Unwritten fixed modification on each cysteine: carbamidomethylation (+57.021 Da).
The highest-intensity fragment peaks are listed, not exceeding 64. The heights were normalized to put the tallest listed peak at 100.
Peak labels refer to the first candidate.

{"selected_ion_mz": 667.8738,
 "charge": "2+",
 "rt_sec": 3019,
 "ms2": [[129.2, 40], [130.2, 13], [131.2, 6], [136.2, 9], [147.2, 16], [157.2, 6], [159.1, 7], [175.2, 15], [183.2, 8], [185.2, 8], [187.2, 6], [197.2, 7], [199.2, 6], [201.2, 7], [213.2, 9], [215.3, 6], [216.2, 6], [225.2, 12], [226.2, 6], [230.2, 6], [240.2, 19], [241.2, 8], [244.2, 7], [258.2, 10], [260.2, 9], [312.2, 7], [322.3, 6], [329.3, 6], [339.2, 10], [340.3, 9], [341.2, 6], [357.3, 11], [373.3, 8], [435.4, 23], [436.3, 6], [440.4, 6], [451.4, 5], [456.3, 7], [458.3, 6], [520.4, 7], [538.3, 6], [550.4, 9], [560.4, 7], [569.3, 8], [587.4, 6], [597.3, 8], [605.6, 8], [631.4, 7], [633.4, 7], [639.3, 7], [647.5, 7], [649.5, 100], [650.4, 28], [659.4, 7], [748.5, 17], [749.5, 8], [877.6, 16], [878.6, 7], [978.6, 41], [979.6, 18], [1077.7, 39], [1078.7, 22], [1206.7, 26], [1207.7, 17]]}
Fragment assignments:
649.5: y5
978.6: y8
1077.7: y9
650.4: y5 isotope
1206.7: y10
435.4: y3
1078.7: y9 isotope
240.2: b2-18
979.6: y8 isotope
1207.7: y10 isotope
748.5: y6
877.6: y7
175.2: y1
357.3: b3
258.2: b2
339.2: b3-18
550.4: y4
569.3: b5-18
749.5: y6 isotope
878.6: y7 isotope
631.4: y5-18
157.2: y1-18
436.3: y3 isotope
587.4: b5
230.2: a2
458.3: b4
440.4: b4-18
329.3: a3
Candidates: {"KEVTEVVDFLR": "99%"}
Modifications: none | Formula: C60H99N15O19 | Error: +6.6 ppm | Intensity explained: 62% | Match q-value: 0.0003 | From protein: ATP-dependent zinc metallopeptidase, putative (Tb04.1D20.320, Q57Y25) | Protein positions: 320-330 | Species: Trypanosoma brucei | Order not fixed by the main ion series: F9-L10

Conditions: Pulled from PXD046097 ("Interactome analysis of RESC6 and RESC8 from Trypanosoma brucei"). The biological source of the sample is Trypanosoma brucei. Conditions of this sample: strain: procyclic form 29-13; material: mitochondrial extract; extract: streptavidin pulldown of biotinylated proteins; genotype: RESC8-TurboID, RESC14 RNAi. The protease used was trypsin. Fragment spectra were generated by HCD and measured on Orbitrap Fusion Lumos. Low-resolution MS/MS; allow 0.5 m/z on fragment masses.